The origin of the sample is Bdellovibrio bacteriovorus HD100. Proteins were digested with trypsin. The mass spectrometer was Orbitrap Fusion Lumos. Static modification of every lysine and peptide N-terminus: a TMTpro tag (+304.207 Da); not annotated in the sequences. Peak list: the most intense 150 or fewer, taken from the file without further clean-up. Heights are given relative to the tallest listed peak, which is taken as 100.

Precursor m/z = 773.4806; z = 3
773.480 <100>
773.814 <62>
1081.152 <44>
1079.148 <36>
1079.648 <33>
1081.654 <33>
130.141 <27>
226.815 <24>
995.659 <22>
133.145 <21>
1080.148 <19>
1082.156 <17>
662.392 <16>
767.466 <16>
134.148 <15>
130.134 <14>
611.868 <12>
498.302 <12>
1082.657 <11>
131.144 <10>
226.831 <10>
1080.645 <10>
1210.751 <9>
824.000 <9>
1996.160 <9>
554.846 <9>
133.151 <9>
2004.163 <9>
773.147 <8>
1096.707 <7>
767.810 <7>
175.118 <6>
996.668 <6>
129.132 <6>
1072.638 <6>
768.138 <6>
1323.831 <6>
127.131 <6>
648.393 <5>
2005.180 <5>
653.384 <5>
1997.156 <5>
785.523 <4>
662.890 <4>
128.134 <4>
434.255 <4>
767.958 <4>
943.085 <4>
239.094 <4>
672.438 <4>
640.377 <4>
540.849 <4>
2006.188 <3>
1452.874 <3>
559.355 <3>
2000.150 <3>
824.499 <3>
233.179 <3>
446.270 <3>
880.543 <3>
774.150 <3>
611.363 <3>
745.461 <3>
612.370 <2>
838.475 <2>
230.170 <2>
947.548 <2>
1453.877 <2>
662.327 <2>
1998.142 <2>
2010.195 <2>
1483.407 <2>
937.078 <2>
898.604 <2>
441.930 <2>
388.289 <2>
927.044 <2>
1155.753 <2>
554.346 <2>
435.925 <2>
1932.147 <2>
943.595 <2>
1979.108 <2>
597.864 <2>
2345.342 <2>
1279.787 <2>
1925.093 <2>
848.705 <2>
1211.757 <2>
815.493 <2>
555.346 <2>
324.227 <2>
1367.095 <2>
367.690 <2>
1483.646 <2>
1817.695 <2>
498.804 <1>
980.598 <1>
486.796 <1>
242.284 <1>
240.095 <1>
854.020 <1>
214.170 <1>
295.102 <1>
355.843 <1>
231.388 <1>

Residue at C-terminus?
Arginine (R)

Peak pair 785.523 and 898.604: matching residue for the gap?
For a gap of 113.081, the match is leucine or isoleucine (L/I), with residue mass 113.084.

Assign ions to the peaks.
y1 +R at 175.118 | y4 +SAL at 446.270 | y5 +L at 559.355 | y6 +I at 672.438 | y7 +L at 785.523 | y8 +I at 898.604 | y9 +P at 995.659 | y10 +T at 1096.707 | y11 +N at 1210.751 | y12 +I at 1323.831 | y13 +E at 1452.874 | y14++ +K at 943.085 | b1 +E at 434.255 | b3++ +KE at 498.302 | b4++ +I at 554.846 | b5++ +N at 611.868 | b6++ +T at 662.392 | b8++ +PI at 767.466 | b9++ +L at 824.000 | b10++ +I at 880.543 | b11++ +L at 937.078 | b12++ +S at 980.598 | b6-H2O++ at 653.384 | b9-NH3++ at 815.493 | p+++ at 773.480 | internal-PIL at 324.227 | reporter ion at 127.131 | reporter ion at 128.134 | reporter ion at 129.132 | reporter ion at 130.134 | reporter ion at 130.141 | reporter ion at 131.144 | reporter ion at 133.145 | reporter ion at 133.151 | reporter ion at 134.148 | b3++ isotope at 498.804 | b4++ isotope at 555.346 | b5++ isotope at 612.370 | b6++ isotope at 662.890 | p+++ isotope at 773.814 | p+++ 2nd isotope at 774.150 | b9++ isotope at 824.499 | y14++ isotope at 943.595 | y9 isotope at 996.668 | y11 isotope at 1211.757 | y13 isotope at 1453.877

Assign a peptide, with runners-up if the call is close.
EKEINTPILILSALR
Posterior probability: 99%

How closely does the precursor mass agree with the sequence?
The computed m/z is 773.4816; the error is therefore -1.3 ppm.

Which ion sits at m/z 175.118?
m/z 175.118 is labelled y1, which refers to the last residue (R), charge 1+.

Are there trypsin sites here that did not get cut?
1, C-terminal to K2.